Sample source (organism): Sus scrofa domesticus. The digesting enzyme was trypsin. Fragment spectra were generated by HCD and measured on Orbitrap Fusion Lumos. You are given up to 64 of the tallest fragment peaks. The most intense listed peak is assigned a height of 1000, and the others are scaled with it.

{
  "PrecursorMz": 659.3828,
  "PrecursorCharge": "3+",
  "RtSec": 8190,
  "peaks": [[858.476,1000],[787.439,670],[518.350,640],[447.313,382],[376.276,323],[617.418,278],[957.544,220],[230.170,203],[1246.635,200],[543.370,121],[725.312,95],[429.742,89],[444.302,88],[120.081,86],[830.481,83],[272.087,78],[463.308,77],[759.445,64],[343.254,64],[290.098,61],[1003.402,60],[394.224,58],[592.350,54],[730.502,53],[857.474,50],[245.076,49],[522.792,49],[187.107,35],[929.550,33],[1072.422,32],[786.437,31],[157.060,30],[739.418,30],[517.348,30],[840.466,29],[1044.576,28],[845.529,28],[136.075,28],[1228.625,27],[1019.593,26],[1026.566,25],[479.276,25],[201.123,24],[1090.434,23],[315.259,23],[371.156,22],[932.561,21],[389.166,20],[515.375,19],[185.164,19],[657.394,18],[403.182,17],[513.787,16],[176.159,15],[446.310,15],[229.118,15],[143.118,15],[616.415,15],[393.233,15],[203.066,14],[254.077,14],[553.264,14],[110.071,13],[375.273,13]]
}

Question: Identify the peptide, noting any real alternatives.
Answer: (tmt)-LTVDEAVSSDLVAAK(tmt)
Estimated confidence: 0.99

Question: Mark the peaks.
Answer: 187.11 int VS, 201.12 int TV, 203.07 int SD, 229.12 int DL, 230.17 tag ion, 245.08 int DE, 272.09 int SSD-H2O, 290.10 int SSD, 315.26 a1, 343.25 b1, 376.28 y1, 389.17 int VSSD, 403.18 int SSDL, 444.30 b2, 447.31 y2, 515.38 a3, 518.35 y3, 543.37 b3, 617.42 y4, 730.50 y5, 759.45 a5, 787.44 b5, 830.48 a6, 840.47 b6-H2O, 845.53 y6, 858.48 b6, 929.55 a7, 932.56 y7, 957.54 b7, 1019.59 y8, 1026.57 b8-H2O, 1044.58 b8, 1228.63 b10-H2O, 1246.64 b10
Probably co-isolated: (tmt)-YC(cam)GDYDSFFESK(tmt), charge 3, m/z 659.31; its peaks: 463.31 y2, 553.26 b2, 592.35 y3, 725.31 b4, 739.42 y4, 1003.40 b6, 1090.43 b7